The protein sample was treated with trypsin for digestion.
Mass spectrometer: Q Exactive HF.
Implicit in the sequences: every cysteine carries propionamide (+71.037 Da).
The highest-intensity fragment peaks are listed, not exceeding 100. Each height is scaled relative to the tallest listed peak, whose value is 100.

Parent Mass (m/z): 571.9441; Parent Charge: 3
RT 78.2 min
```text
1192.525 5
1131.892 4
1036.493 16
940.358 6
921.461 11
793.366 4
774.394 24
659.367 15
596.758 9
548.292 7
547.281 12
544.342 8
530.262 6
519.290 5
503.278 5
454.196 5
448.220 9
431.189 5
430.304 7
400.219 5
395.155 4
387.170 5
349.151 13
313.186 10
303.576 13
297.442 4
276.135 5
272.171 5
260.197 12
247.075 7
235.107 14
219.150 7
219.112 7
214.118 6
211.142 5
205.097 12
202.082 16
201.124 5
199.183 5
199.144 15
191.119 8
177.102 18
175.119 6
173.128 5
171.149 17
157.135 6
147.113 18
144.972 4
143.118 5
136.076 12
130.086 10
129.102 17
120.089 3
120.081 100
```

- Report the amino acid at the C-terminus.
  Lysine [K].

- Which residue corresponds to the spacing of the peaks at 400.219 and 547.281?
  Taking the difference yields 147.062, in agreement with phenylalanine (F), residue mass 147.068.

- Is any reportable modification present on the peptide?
  Modifications to report: none.

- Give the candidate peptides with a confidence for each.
  VVSNFMDFDDNGLLK (confidence 0.99)

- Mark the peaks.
  Imm-F (120.081), y7 (774.394), y1 (147.113), a2 (171.149), y1-H2O (129.102), internal SN (202.082), y9 (1036.493), b2 (199.144), y6 (659.367), internal SNF (349.151), b5 (547.281), y2 (260.197), y8 (921.461), y1-NH3 (130.086), internal VSNF (448.220), y5 (544.342), y4 (430.304), internal MD (247.075), b5-NH3 (530.262), b4 (400.219), a5 (519.290), b7 (793.366)

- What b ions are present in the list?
  b2, b4, b5 and b7.

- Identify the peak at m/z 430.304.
  The ion at m/z 430.304 is y4, corresponding to the last 4 residues (GLLK), charge 1+.

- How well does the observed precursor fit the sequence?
  The expected m/z is 571.9433, making the error +1.5 ppm.